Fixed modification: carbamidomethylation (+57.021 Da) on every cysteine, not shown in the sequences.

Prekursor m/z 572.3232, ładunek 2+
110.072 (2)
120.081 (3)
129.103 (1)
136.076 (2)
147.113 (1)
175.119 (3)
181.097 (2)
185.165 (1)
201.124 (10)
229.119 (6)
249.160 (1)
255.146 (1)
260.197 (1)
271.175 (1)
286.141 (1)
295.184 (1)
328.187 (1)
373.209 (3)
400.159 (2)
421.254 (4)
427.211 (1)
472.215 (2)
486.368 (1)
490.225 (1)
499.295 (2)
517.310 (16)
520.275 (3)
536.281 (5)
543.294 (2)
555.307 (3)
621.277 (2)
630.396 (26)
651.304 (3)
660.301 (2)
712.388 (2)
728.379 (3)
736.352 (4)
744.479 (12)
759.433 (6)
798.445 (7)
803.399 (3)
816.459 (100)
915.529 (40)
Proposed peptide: DLVGELGTALR 0.99
Modifications: none; Elemental formula: C49H86N14O17; Bonds covered: 6 of 10; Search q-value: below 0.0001; Protein match: Tissue alpha-L-fucosidase (FUCA1, P04066); Taxon: Homo sapiens; Neutral mass: 1142.632 Da; Stretches of unproven order: D1-L2, G7-L10
Annotation:
y1: 175.119
y5: 517.310
y6: 630.396
y7: 759.433
y8: 816.459
y9: 915.529
b2: 229.119
b3: 328.187
y2-NH3: 271.175
y5-H2O: 499.295
y8-H2O: 798.445
a2: 201.124
int(VGE): 286.141

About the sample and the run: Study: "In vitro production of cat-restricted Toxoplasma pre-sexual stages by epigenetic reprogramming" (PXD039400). The study's record names Homo sapiens and Toxoplasma gondii RH. Conditions of this sample: strain: RH AP2XII-1 mAID / AP2XI-2 mAID; material: infected human foreskin fibroblast cells; genotype: AP2XII-1 and AP2XI-2 conditional double knockdown (auxin-inducible degron); treatment: indole-3-acetic acid (AP2 depletion); time: 48 h; medium: DMEM with 10% fetal bovine serum. The proteins were cleaved with trypsin. The data come from Q Exactive HF.